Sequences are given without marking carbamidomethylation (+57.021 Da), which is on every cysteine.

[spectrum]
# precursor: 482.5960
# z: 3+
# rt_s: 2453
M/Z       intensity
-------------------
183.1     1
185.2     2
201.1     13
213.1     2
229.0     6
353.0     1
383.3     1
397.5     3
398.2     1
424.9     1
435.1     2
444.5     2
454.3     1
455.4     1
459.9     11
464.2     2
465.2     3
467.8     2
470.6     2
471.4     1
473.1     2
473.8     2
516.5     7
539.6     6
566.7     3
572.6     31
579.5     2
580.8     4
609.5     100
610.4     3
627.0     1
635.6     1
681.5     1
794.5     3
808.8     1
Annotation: 609.5 y10++ | 201.1 a2+ | 459.9 y7++ | 516.5 y8++ | 229.0 b2+ | 580.8 y9++
Suggested sequence: DLGEIPRDYVLR
Confidence in the match: very likely
Error: -0.9 ppm
From protein: Uncharacterized protein (TB927.1.1390, Q4GZ80)
Organism: Trypanosoma brucei
Order not fixed by the main ion series: D1-L2, P6-R12

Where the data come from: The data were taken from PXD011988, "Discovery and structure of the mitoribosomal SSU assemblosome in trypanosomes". Sample origin: Trypanosoma brucei brucei TREU927. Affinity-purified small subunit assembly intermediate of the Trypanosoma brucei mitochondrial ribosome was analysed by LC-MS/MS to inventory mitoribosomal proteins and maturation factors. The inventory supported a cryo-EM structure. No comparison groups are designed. Experimental condition: strain: TREU927; material: affinity-purified mitoribosomal small subunit assembly intermediate. The digest was prepared with trypsin. MS used: LTQ Orbitrap Elite. Low-resolution MS/MS; allow 0.5 m/z on fragment masses.